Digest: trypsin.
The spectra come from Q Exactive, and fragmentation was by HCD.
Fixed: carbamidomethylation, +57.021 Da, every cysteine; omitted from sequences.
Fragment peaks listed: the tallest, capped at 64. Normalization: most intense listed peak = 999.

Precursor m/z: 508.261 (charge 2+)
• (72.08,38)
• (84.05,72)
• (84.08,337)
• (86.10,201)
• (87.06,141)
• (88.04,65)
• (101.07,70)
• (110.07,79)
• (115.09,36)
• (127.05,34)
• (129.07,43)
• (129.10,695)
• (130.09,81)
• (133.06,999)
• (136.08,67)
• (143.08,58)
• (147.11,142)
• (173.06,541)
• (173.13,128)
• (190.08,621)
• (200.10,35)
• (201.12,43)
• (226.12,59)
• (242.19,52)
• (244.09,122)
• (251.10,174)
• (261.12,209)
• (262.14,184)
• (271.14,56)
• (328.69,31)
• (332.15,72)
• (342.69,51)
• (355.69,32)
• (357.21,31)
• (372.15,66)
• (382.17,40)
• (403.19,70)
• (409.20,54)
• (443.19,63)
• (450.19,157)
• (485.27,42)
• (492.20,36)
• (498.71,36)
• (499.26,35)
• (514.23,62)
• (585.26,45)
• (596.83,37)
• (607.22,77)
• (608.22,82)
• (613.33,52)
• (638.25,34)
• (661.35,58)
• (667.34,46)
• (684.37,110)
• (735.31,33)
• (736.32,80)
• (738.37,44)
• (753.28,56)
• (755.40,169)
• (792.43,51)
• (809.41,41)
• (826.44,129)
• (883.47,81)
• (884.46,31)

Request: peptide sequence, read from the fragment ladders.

Taking the precursor at m/z 508.261 with its charge of 2+, we get a neutral mass of 1014.507 Da.

We read the y series from the C-terminus, starting from water plus a proton (19.018):
y1 133.06: +114.04 = N
y2 190.08: +57.02 = G
y3 261.12: +71.04 = A
y4 332.15: +71.03 = A
y5 403.19: +71.04 = A
Last y -> MH+ (whole peptide): 612.32 = an unresolved gap

b ladder (N-terminus first), start = proton (1.007):
b2 242.19: +241.18 = tentatively K + L/I, order unknown
b3 357.21: +115.02 = D
b4 485.27: +128.06 = Q
b5 613.33: +128.06 = Q
b6 684.37: +71.04 = A
b7 755.40: +71.03 = A
b8 826.44: +71.04 = A
b9 883.47: +57.03 = G
Last b -> MH+ - H2O (whole peptide): 114.03 = N

Sequence with mass gaps: [gap 241.18]DQQAAAGN.

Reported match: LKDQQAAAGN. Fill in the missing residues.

Gap 241.18 -> LK (241.179)
The peptide's calculated mass is 1014.509 Da.

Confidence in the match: secure, 98%
Annotated peaks: 133.06 = y1; 190.08 = y2; 173.06 = y2-NH3; 84.08 = immonium K-NH3; 261.12 = y3; 86.10 = immonium L/I; 755.40 = b7; 87.06 = immonium N; 826.44 = b8; 244.09 = y3-NH3; 684.37 = b6; 883.47 = b9; 84.05 = immonium Q-NH3; 332.15 = y4; 101.07 = immonium Q; 403.19 = y5; 372.15 = DQQ internal; 88.04 = immonium D; 443.19 = DQQA internal; 514.23 = y6-NH3; 143.08 = AA internal; 271.14 = QAA internal; 613.33 = b5; 242.19 = b2; 342.69 = b6 2+; 667.34 = b6-NH3; 738.37 = b7-NH3; 129.07 = AG internal; 485.27 = b4; 809.41 = b8-NH3; 115.09 = AA-CO internal; 499.26 = precursor-H2O 2+; 200.10 = QA internal; 357.21 = b3